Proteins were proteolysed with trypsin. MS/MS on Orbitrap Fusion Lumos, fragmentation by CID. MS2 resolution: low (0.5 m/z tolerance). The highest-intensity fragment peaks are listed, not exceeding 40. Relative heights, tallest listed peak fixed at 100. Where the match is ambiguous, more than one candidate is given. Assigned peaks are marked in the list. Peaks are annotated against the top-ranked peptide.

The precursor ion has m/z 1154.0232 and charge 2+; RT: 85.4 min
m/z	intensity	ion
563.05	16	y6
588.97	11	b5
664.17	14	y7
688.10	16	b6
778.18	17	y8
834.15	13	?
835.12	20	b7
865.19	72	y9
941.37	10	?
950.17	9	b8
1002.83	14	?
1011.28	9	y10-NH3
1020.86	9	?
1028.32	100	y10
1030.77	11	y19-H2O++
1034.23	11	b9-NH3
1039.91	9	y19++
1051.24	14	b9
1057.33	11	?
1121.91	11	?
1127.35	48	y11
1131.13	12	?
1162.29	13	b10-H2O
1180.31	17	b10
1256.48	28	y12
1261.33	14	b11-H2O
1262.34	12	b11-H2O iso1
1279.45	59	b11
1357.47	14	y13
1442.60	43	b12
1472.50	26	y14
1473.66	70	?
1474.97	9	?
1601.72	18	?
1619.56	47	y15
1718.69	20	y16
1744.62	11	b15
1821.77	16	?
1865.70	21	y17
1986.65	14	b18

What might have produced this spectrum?
DINVM[Oxidation]VFDTEVYSNTGGQSSK, 0.99